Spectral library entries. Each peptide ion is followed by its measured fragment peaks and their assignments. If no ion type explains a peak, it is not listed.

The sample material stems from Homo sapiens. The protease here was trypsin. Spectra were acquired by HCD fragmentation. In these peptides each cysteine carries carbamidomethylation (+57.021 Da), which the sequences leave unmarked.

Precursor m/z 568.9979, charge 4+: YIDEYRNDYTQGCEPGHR
101.07 : 7 Q immonium
102.06 : 6 E immonium
110.07 : 5 H immonium
133.04 : 4 C(cam) immonium
136.08 : 100 Y immonium
175.12 : 8 y1
230.11 : 4 internal-TQ
233.63 : 16 y4^2
245.08 : 4 internal-DE
249.16 : 62 a2
277.15 : 9 b2
369.20 : 4 y3
406.68 : 5 y7^2
461.70 : 6 y8-18^2
466.25 : 55 y4
595.29 : 12 y5
666.28 : 18 y16^3
755.33 : 9 y6
812.35 : 37 y7
923.38 : 6 y8-17
940.41 : 10 y8
1069.46 : 5 b8
Chance of being right: 99%

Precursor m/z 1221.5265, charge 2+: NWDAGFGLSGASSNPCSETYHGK
120.08 : 17 F immonium
244.09 : 12 internal-DAG
273.13 : 66 a2
284.10 : 17 b2-17
301.13 : 59 b2
323.18 : 11 y3-18
341.19 : 37 y3
399.13 : 12 b3-17
402.18 : 11 internal-TYH
416.16 : 49 b3
487.19 : 17 b4
504.26 : 28 y4
527.19 : 15 b5-17
544.22 : 12 b5
605.31 : 31 y5
674.26 : 13 b6-17
691.28 : 15 b6
731.28 : 18 b7-17
738.28 : 11 internal-PCSETY
821.38 : 27 y7
861.39 : 12 b8
1060.46 : 12 y9-18
1078.46 : 100 y9
1192.51 : 22 y10
1279.54 : 19 y11
1366.56 : 32 y12
1437.62 : 16 y13
1494.62 : 40 y14
1581.66 : 45 y15
1734.75 : 12 y17-17
1751.77 : 39 y17
1955.86 : 17 y19
Chance of being right: 99%

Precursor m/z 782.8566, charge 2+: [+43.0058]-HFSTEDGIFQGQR
181.07 : 58 b1
328.14 : 33 b2
360.20 : 17 y3
415.17 : 9 b3
488.26 : 16 y4
635.32 : 40 y5
774.34 : 49 precursor-17^2
805.43 : 66 y7
920.46 : 39 y8
1049.50 : 38 y9
1150.55 : 51 y10
1237.58 : 100 y11
1384.65 : 74 y12
Chance of being right: 99%

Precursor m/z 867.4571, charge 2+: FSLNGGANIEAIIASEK
120.08 : 24 F immonium
129.10 : 30 y1-18
147.11 : 39 y1
207.11 : 17 a2
217.10 : 16 b2-18
235.11 : 26 b2
276.16 : 18 y2
330.18 : 24 b3-18
363.19 : 27 y3
434.22 : 75 y4
547.31 : 100 y5
731.43 : 42 y7
860.47 : 97 y8
973.56 : 38 y9
1087.60 : 45 y10
1272.69 : 81 y13
Chance of being right: 99%